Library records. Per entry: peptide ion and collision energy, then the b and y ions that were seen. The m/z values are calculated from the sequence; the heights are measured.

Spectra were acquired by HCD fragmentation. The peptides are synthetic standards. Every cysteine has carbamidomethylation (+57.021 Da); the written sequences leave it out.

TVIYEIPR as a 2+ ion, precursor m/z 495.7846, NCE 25
201.12 [580] [b2]
272.17 [60] [y2]
314.21 [110] [b3]
339.18 [10] [y5²⁺]
385.26 [90] [y3]
395.73 [150] [y6²⁺]
514.30 [290] [y4]
677.36 [670] [y5]
790.45 [1000] [y6]
889.51 [10] [y7]

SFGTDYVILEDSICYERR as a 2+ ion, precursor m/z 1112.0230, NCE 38
175.12 [860] [y1]
235.11 [510] [b2]
292.13 [170] [b3]
331.22 [290] [y2]
508.20 [120] [b5]
670.82 [120] [y10²⁺]
671.27 [100] [b6]
727.36 [130] [y11²⁺]
858.42 [1000] [y13²⁺]
966.46 [520] [y15²⁺]
983.47 [430] [y7]
1098.50 [110] [y8]

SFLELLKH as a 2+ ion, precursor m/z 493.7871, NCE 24
156.08 [580] [y1]
235.11 [790] [b2]
284.17 [150] [y2]
348.19 [230] [b3]
376.74 [670] [y6²⁺]
397.26 [160] [y3]
450.27 [220] [y7²⁺]
477.23 [200] [b4]
510.34 [360] [y4]
590.32 [200] [b5]
639.38 [640] [y5]
703.40 [160] [b6]
752.47 [1000] [y6]
831.50 [40] [b7]

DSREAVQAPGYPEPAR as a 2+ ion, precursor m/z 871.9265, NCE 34
175.12 [200] [y1]
203.07 [20] [b2]
343.21 [350] [y3]
359.17 [50] [b3]
488.21 [20] [b4]
559.25 [20] [b5]
569.30 [100] [y5]
658.32 [30] [b6]
732.37 [10] [y6]
786.37 [60] [b7]
789.39 [30] [y7]
814.41 [1000] [y15²⁺]
857.41 [130] [b8]
886.44 [270] [y8]
957.48 [130] [y9]
1011.49 [40] [b10]
1085.54 [110] [y10]
1174.55 [90] [b11]
1184.61 [60] [y11]
1255.64 [60] [y12]
1384.69 [60] [y13]
1400.64 [160] [b13]
1497.70 [10] [b14]
1568.73 [30] [b15]

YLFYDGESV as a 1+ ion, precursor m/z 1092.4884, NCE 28
205.12 [70] [y2]
277.15 [1000] [b2]
424.22 [810] [b3]
506.21 [140] [y5]
587.29 [70] [b4]
669.27 [280] [y6]
702.31 [210] [b5]
759.33 [50] [b6]
816.34 [230] [y7]
888.38 [130] [b7]
929.43 [30] [y8]
975.41 [90] [b8]